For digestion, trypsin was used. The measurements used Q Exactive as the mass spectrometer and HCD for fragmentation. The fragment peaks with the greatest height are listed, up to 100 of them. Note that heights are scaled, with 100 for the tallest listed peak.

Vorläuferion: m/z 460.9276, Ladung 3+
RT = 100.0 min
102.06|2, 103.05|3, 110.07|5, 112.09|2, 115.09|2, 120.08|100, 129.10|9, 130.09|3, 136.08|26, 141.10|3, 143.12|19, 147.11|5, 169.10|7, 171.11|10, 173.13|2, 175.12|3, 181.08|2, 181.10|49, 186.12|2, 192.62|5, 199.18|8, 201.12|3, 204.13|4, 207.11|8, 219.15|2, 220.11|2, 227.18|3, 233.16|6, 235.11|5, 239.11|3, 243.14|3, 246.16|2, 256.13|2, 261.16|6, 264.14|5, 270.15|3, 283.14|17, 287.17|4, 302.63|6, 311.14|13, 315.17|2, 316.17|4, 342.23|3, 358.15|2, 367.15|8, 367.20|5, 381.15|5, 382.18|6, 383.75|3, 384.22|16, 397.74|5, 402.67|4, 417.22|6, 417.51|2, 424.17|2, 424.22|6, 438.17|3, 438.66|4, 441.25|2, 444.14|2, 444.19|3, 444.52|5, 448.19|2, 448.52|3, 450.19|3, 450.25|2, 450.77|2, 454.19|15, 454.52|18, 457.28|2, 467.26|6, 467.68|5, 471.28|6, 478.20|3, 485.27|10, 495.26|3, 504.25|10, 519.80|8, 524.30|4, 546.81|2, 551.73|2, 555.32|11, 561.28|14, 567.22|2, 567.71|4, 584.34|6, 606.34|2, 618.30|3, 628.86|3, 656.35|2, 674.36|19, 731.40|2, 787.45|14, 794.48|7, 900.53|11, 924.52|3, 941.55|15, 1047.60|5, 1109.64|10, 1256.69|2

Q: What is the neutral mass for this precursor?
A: 1379.761 Da, where the mass equals 3 times (m/z − 1.00728).

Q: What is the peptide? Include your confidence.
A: VAYFLILGHYGK
Match probability: 0.99

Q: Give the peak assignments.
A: 110.07 [Imm-H] | 120.08 [Imm-F] | 129.10 [y1-H2O] | 130.09 [y1-NH3] | 136.08 [Imm-Y] | 143.12 [a2] | 147.11 [y1] | 171.11 [b2] | 186.12 [y2-H2O] | 204.13 [y2] | 316.17 [b3-H2O] | 367.20 [y3] | 382.18 [AYF internal] | 424.22 [YFL internal] | 450.77 [y8^2] | 495.26 [AYFL internal] | 504.25 [y4] | 524.30 [y9^2] | 561.28 [y5] | 674.36 [y6] | 787.45 [y7] | 900.53 [y8] | 1047.60 [y9]

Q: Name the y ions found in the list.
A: y1, y2, y3, y4, y5, y6, y7, y8 and y9.

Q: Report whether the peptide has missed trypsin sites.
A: No missed cleavages.

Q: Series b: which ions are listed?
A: b2.

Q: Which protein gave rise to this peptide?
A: Very-long-chain enoyl-CoA reductase (TSC13, Q99190), residues 129 to 140.